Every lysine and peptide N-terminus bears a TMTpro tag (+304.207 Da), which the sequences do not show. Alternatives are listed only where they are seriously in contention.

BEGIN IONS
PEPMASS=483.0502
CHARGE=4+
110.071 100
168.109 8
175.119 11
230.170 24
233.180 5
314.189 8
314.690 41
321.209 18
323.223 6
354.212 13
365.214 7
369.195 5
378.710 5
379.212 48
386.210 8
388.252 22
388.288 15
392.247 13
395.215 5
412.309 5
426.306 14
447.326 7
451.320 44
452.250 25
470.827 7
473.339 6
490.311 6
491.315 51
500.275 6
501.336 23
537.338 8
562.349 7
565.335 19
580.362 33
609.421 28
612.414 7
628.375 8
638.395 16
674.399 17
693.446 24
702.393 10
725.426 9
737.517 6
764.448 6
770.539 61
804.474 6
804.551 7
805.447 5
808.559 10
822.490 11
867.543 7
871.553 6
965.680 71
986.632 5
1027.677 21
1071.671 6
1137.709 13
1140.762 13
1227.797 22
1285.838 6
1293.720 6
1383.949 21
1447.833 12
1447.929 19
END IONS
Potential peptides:
1. M[Oxidation]IHSLSGKK, secure
Mods: oxidation on M1; Calculated mass: 1928.1699 Da; Error: +0.9 ppm; Intensity explained: 32%; Cleavages seen: 7 of 8; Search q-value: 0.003; Protein's organism: Mus musculus
Peak labels: H immonium at 110.07; b4-18^2 at 386.21; b4^2 at 395.22; y1 at 451.32; b1 at 452.25; y3^2 at 470.83; b2-64 at 501.34; a2 at 537.34; b2 at 565.34; b3-64 at 638.40; a3 at 674.40; b3 at 702.39; b4-64 at 725.43; y4 at 1027.68; y5 at 1140.76; y6 at 1227.80

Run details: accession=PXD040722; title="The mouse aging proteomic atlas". The analysed material came from Mus musculus. Experimental condition: strain: C57BL/6J; genotype: wild type; mixed in run: ages 6, 15, 24 and 30 months. Cleaved with trypsin. Mass spectrometer used: Orbitrap Fusion Lumos.